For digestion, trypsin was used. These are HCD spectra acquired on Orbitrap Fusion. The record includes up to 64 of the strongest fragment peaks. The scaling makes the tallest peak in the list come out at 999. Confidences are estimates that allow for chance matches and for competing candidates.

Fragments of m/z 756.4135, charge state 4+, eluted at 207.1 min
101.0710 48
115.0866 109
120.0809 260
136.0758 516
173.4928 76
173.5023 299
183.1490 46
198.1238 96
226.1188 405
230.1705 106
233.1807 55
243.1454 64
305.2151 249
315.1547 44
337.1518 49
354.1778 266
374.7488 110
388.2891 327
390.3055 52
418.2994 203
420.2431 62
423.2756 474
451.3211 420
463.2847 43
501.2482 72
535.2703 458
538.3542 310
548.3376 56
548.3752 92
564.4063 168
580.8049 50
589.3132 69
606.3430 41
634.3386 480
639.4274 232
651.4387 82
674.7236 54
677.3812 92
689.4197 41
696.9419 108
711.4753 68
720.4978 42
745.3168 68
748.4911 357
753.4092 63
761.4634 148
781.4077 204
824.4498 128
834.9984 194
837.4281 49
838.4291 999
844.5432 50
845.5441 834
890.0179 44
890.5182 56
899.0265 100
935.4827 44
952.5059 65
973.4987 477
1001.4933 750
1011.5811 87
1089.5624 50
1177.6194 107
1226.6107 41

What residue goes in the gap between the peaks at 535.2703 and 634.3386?
Measured gap 99.0683 versus residue mass 99.0684: a match to valine (V).

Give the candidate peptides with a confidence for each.
[+304.2071]-DDVFGYPQQFEDK[+304.2071]PPLSK[+304.2071], 99%

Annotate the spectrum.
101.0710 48 imm Q
115.0866 109 none
120.0809 260 imm F
136.0758 516 imm Y
173.4928 76 none
173.5023 299 none
183.1490 46 none
198.1238 96 internal PQ-CO
226.1188 405 internal PQ
230.1705 106 none
233.1807 55 none
243.1454 64 none
305.2151 249 intact tag
315.1547 44 none
337.1518 49 none
354.1778 266 internal PQQ
374.7488 110 y_4++
388.2891 327 none
390.3055 52 none
418.2994 203 none
420.2431 62 b_1
423.2756 474 y_5++
451.3211 420 y_1
463.2847 43 none
501.2482 72 internal PQQF
535.2703 458 b_2
538.3542 310 y_2
548.3376 56 internal DK[+304.2071]
548.3752 92 none
564.4063 168 none
580.8049 50 none
589.3132 69 none
606.3430 41 a_3
634.3386 480 b_3
639.4274 232 y_6++
651.4387 82 y_3
674.7236 54 y_12+++
677.3812 92 internal EDK[+304.2071]
689.4197 41 none
696.9419 108 y_7++
711.4753 68 none
720.4978 42 none
745.3168 68 internal PQQFED
748.4911 357 y_4
753.4092 63 a_4
761.4634 148 y_8++
781.4077 204 b_4
824.4498 128 internal FEDK[+304.2071]
834.9984 194 y_9++
837.4281 49 none
838.4291 999 b_5
844.5432 50 none
845.5441 834 y_5
890.0179 44 y_10-H2O++
890.5182 56 y_10-NH3++
899.0265 100 y_10++
935.4827 44 none
952.5059 65 none
973.4987 477 a_6
1001.4933 750 b_6
1011.5811 87 y_12++
1089.5624 50 b_13++
1177.6194 107 none
1226.6107 41 b_8

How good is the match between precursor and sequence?
Error -0.7 ppm vs. calculated m/z 756.4140.

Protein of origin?
Ubiquitin carboxyl-terminal hydrolase 9X (Usp9x, P70398), residues 1615 to 1632.

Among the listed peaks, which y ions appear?
y1, y2, y3, y4, y5, y6, y7, y8, y9, y10 and y12.

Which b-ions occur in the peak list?
b1, b2, b3, b4, b5, b6, b8 and b13.